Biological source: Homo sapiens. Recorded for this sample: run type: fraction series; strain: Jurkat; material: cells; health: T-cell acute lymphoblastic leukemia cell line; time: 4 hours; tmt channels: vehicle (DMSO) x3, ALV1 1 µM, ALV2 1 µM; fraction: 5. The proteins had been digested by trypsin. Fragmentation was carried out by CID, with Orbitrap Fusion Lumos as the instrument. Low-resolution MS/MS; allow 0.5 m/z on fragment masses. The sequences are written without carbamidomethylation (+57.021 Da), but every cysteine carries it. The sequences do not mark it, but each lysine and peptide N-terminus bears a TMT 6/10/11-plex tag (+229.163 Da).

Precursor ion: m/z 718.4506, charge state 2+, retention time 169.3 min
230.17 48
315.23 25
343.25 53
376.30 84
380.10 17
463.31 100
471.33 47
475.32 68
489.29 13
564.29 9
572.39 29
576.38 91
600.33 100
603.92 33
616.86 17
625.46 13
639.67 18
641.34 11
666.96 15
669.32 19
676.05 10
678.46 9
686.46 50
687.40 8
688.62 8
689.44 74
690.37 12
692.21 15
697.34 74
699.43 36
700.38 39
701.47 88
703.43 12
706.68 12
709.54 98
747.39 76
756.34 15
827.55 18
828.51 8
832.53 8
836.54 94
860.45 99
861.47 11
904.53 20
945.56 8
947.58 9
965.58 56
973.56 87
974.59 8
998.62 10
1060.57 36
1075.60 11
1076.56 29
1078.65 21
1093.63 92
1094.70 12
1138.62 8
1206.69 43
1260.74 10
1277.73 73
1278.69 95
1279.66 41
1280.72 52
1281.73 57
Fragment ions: a1 315.23 | b1 343.25 | y1 376.30 | y2 463.31 | b2 471.33 | a3 572.39 | y3 576.38 | b3 600.33 | y4 689.44 | y4 iso1 690.37 | parent-18^2 709.54 | b4 747.39 | a5 832.53 | y5 836.54 | b5 860.45 | b5 iso1 861.47 | a6 945.56 | y6-18 947.58 | y6 965.58 | b6 973.56 | b6 iso1 974.59 | b7 1060.57 | y7-18 1075.60 | y7-17 1076.56 | y7 1093.63 | y7 iso1 1094.70
Leading candidate: LQEFLLSK
Conf.: high, 99%
Molecular formula: C62[13C]8H116N12[15N]2O17
Calculated monoisotopic mass: 1434.8852 Da
Cleavages seen: 7 of 7
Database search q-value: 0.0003
Neutral mass: 1434.887 Da
Residues whose order the peaks leave open: none